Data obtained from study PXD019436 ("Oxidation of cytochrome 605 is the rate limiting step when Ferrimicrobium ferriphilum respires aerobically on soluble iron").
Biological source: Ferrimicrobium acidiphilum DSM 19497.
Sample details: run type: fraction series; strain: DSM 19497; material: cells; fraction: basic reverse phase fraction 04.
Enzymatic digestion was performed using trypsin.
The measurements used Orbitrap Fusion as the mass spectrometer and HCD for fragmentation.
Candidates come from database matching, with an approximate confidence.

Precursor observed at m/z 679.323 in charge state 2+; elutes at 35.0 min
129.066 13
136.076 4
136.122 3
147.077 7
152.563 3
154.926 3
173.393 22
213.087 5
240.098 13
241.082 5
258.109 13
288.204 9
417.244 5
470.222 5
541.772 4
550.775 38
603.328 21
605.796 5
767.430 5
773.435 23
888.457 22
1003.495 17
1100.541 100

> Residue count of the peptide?
It contains 11 residues.

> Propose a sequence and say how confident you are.
EQPDDGIWEIR 99%

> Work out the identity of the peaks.
y2 288.204, y3 417.244, y4 603.328, y6 773.435, y7 888.457, y8 1003.495, y9 1100.541, y9²⁺ 550.775, b2 258.109, y9-H2O²⁺ 541.772, y10-H2O²⁺ 605.796, b2-H2O 240.098, b2-NH3 241.082, PD internal 213.087

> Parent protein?
Trehalase (FEAC_05640, A0A0D8FX71), residues 382 to 392.

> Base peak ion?
The peak at m/z 1100.541 comes from y9, that is, the last 9 residues (PDDGIWEIR), charge 1+.

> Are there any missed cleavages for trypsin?
None were missed.

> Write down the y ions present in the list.
y2, y3, y4, y6, y7, y8 and y9.